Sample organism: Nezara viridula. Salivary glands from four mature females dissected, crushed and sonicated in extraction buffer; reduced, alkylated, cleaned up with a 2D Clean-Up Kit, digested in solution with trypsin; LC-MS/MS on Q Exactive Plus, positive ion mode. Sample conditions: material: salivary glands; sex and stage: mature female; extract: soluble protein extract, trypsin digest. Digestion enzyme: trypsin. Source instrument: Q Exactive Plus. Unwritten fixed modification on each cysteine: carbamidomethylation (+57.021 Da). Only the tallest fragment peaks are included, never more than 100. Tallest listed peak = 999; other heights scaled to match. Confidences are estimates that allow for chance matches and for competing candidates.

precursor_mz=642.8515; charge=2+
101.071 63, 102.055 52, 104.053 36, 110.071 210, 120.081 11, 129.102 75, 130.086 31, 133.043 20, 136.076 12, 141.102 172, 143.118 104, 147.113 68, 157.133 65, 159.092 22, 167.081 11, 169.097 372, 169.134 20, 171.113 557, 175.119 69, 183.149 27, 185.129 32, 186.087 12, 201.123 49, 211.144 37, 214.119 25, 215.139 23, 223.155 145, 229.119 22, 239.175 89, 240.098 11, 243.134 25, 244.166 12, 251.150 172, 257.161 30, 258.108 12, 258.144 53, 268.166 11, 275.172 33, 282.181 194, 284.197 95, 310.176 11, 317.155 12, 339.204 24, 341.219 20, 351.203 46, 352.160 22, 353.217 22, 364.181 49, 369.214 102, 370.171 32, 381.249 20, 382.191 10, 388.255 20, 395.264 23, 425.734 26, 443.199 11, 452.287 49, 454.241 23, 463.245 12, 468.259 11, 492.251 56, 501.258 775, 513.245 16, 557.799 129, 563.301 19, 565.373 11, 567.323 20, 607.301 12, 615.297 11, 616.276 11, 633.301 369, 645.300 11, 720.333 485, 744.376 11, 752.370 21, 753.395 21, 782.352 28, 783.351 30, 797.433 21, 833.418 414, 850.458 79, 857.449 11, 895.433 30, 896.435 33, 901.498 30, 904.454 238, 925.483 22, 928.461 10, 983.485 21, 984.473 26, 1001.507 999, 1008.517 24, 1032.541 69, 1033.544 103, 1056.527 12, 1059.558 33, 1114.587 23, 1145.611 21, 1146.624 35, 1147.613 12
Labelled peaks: 175.119 [y1]; 633.301 [y5]; 720.333 [y6]; 833.418 [y7]; 904.454 [y8]; 1001.507 [y9]; 501.258 [y9 2+]; 1114.587 [y10]; 557.799 [y10 2+]; 171.113 [b2]; 284.197 [b3]; 381.249 [b4]; 452.287 [b5]; 565.373 [b6]; 615.297 [y5-H2O]; 616.276 [y5-NH3]; 352.160 [y6-NH3 2+]; 984.473 [y9-NH3]; 492.251 [y9-H2O 2+]; 143.118 [a2]; 141.102 [int PA-CO]; 157.133 [int AL-CO]; 169.097 [int PA]; 183.149 [int LP-CO]; 185.129 [int AL]; 201.123 [int LS]; 211.144 [int LP]; 282.181 [int ALP]; 353.217 [int ALPA]; 369.214 [int PALS]; 395.264 [int LPAL]; 102.055 [imm(E)]; 104.053 [imm(M)]
Matches:
* VALPALSPTMER: firm, 99%
Modified residues: none | Elemental formula: C56H97N15O17S | Calculated monoisotopic mass: 1283.6908 Da | Explained intensity: 71% | Taxon: Nezara viridula | Measured neutral mass: 1283.688 Da | Order taken from the database: V1-A2, P8-E11